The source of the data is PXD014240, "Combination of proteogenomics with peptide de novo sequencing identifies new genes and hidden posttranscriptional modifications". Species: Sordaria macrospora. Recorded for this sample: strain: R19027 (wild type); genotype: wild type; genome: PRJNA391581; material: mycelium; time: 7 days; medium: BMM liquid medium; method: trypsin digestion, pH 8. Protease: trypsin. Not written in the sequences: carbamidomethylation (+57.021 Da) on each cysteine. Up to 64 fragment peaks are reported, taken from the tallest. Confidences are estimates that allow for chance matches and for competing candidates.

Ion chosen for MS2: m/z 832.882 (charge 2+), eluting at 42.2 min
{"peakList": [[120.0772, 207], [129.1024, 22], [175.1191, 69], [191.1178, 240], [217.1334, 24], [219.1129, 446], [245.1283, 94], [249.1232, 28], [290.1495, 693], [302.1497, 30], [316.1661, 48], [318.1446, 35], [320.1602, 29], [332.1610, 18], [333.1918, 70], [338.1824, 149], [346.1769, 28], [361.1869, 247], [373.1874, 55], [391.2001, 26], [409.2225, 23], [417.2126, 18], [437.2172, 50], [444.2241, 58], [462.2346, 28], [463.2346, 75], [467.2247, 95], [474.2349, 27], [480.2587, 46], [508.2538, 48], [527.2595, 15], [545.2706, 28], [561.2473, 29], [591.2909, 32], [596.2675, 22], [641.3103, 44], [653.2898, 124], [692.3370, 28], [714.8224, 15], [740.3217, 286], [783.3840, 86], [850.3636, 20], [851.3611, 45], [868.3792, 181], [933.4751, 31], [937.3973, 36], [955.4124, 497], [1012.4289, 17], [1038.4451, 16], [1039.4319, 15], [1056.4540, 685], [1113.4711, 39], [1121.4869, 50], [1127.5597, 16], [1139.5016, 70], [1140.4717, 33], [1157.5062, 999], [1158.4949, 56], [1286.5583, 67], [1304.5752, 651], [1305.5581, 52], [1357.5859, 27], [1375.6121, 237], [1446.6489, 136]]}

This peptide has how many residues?
The peptide is 15 residues long.

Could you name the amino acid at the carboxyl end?
The residue is arginine (R).

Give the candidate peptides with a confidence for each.
AFAAFTTSQSGEEYR
Reliability: 99%

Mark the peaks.
ion	m/z
y1	175.12
y2	338.18
y3	467.22
y4	596.27
y5	653.29
y6	740.32
y7	868.38
y8	955.41
y9	1056.45
y10	1157.51
y11	1304.58
y12	1375.61
y13	1446.65
b2	219.11
b3	290.15
b4	361.19
b5	508.25
y7-H2O	850.36
y8-H2O	937.40
y9-H2O	1038.45
y9-NH3	1039.43
y10-H2O	1139.50
y10-NH3	1140.47
y11-H2O	1286.56
y13-H2O 2+	714.82
b6-H2O	591.29
b7-H2O	692.34
a2	191.12
a4	333.19
a5	480.26
FT internal	249.12
AFT-H2O internal	302.15
AFT internal	320.16
AAFT internal	391.20
FAAF internal	437.22

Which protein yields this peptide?
Fungal lipase-type domain-containing protein (SMACR_03086, A0A8S8ZEI7), residues 206 to 220.

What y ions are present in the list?
y1, y2, y3, y4, y5, y6, y7, y8, y9, y10, y11, y12 and y13.

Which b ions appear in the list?
b2, b3, b4 and b5.